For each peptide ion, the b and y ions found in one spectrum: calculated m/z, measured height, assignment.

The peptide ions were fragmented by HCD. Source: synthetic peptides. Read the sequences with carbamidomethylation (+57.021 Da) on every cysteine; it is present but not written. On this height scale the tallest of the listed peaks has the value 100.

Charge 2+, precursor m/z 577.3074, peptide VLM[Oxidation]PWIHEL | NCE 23
132.102 1 y1
213.160 19 b2
360.195 38 b3
397.713 1 y6++
398.203 9 y3
447.239 1 b7++
457.248 1 b4
471.231 47 y7++
511.287 4 y4
511.760 3 b8++
527.773 11 y8++
643.327 1 b5
697.367 3 y5
756.411 2 b6
794.420 100 y6
893.470 1 b7
941.455 30 y7
1054.539 2 y8

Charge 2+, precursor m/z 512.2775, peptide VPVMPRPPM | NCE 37
150.058 10 y1
197.128 73 b2
247.111 4 y2
296.197 8 b3
344.164 21 y3
462.743 9 y8++
500.265 6 y4
597.318 93 y5
728.358 100 y6
827.427 77 y7
924.479 20 y8

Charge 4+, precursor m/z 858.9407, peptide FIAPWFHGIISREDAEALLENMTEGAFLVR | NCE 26
175.119 27 y1
261.160 36 b2
274.187 16 y2
332.197 12 b3
387.271 15 y3
446.748 9 y8++
534.340 34 y4
605.377 20 y5
647.660 12 b17+++
662.398 100 y6
685.355 10 b18+++
766.064 9 b20+++
791.441 76 y7
845.435 11 y23+++
847.758 15 b22+++
892.489 99 y8
899.456 9 b7
935.468 21 b16++
970.986 52 b17++
1023.529 22 y9
1027.528 76 b18++
1084.070 35 b19++
1137.572 20 y10
1148.592 33 b20++
1182.646 12 b10
1205.613 39 b21++

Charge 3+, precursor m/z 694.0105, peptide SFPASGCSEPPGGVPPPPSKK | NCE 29
147.113 10 y1
235.108 14 b2
278.676 3 y5++
327.203 7 y6++
332.160 3 b3
375.729 100 y7++
530.811 4 y11++
556.345 16 y5
579.338 47 y12++
653.398 19 y6
750.451 95 y7
795.901 9 y16++
839.417 14 y17++
874.935 10 y18++
923.462 74 y19++
963.562 6 y10
1060.615 9 y11
1157.668 23 y12